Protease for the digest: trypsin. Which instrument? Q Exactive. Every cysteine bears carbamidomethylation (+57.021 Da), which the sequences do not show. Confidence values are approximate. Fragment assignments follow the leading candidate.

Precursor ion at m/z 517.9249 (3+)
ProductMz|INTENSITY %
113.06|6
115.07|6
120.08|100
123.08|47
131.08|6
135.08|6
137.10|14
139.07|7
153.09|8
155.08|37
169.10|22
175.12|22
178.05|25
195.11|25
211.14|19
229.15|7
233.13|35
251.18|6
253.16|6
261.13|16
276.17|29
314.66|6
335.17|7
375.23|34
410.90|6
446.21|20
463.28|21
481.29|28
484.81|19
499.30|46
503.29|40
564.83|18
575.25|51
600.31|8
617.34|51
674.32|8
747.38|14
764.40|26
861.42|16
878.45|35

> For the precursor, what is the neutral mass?
The neutral mass is 1550.753 Da, from (m/z − 1.00728) × 3.

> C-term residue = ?
Arginine (R)

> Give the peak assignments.
- 120.08: immonium F
- 175.12: y1
- 233.13: a2
- 261.13: b2
- 276.17: y2
- 375.23: y3
- 446.21: b4
- 503.29: y4
- 575.25: b5
- 600.31: y5-NH3
- 617.34: y5
- 674.32: b6
- 747.38: y6-NH3
- 764.40: y6
- 861.42: y7-NH3
- 878.45: y7

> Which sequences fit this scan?
M[Oxidation]LGQEVNFNQVTR
Assignment confidence: 99%

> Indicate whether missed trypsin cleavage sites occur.
Count: 0.